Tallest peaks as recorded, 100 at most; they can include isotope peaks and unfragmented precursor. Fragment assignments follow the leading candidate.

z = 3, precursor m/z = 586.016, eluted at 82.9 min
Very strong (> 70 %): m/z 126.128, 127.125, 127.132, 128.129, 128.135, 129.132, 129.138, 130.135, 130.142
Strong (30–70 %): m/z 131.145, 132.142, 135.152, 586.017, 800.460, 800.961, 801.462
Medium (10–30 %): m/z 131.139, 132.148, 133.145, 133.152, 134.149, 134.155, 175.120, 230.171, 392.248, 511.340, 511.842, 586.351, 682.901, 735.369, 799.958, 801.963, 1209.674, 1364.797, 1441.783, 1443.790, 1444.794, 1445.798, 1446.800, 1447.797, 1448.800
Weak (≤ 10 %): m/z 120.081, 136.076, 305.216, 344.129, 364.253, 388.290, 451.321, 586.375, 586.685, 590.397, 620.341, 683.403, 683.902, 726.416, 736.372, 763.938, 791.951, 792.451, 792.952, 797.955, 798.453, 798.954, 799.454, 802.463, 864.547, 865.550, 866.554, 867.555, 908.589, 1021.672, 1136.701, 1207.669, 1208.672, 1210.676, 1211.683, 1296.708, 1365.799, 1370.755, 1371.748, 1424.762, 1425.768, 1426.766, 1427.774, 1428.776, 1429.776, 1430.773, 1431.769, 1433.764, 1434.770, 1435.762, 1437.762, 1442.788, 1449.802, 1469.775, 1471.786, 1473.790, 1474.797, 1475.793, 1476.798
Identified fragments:
175.12: y1
908.59: y5
1021.67: y6
511.34: y6++
1136.70: y7
1364.80: y9
682.90: y9++
392.25: b1
620.34: b3
735.37: b4
590.40: y2-NH3
364.25: a1
586.02: precursor+++
344.13: PMD internal
305.22: cleaved tag
126.13: tag reporter
127.13: tag reporter
127.13: tag reporter
128.13: tag reporter
128.14: tag reporter
129.13: tag reporter
129.14: tag reporter
130.14: tag reporter
130.14: tag reporter
131.14: tag reporter
131.15: tag reporter
132.14: tag reporter
132.15: tag reporter
133.15: tag reporter
133.15: tag reporter
134.15: tag reporter
134.16: tag reporter
135.15: tag reporter
511.84: y6++ M+1
586.35: precursor+++ M+1
586.69: precursor+++ M+2
683.40: y9++ M+1
683.90: y9++ M+2
736.37: b4 M+1
1365.80: y9 M+1
Proposed peptide: [TMTpro]-SPMDLSTIK[TMTpro]R, 0.99
Formula: C64[13C]14H136N16[15N]4O22S
Calculated mass: 1755.0210 Da
Intensity explained: 72%
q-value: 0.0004
Order not shown by the fragments: P2-M3, S6-K9

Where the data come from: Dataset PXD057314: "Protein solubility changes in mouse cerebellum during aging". The biological material was derived from Mus musculus. Sample conditions: run type: fraction series; material: cerebellum; fraction: 20. Proteolytic enzyme: trypsin. Which instrument and fragmentation? Orbitrap Exploris 480 and HCD.